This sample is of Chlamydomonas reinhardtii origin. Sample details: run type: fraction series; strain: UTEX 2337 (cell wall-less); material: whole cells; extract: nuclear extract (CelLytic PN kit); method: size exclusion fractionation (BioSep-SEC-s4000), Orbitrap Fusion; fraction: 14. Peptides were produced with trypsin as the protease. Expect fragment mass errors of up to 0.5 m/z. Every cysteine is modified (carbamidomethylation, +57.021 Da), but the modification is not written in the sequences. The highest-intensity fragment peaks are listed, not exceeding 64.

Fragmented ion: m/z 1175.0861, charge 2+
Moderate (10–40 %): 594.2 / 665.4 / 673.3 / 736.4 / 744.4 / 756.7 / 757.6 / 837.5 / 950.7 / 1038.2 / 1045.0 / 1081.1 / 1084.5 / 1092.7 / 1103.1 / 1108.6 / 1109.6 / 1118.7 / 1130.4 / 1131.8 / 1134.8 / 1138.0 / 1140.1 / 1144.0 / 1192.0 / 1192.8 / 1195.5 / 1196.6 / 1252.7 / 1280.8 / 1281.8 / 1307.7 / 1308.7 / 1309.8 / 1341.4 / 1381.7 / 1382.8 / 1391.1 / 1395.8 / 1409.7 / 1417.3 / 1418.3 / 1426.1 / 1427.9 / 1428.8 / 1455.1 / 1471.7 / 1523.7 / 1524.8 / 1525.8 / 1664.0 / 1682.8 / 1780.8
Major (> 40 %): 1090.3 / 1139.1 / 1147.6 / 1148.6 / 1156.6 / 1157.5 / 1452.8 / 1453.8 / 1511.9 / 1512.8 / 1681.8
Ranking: {"LGPGDEVGTAGSLSGTLTAAFNSAR": "99%"}
Monoisotopic mass: 2348.1608 Da; Error: -1.3 ppm; Explained intensity: 33%; Bonds covered: 14 of 24; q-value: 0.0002; Organism: Chlamydomonas reinhardtii; Order not shown by the fragments: P3-E6, G8-T9, S12-L13, G15-T16, F21-R25
Annotation:
  594.2 y5
  665.4 y6
  736.4 y7
  837.5 y8
  950.7 y9
  1108.6 y11
  1195.5 y12
  1395.8 y14
  1452.8 y15
  1523.7 y16
  1681.8 y18
  1780.8 y19
  1090.3 y23^2
  1118.7 y24^2
  1381.7 b16-H2O
  1196.6 y12+i
  1453.8 y15+i
  1524.8 y16+i
  1682.8 y18+i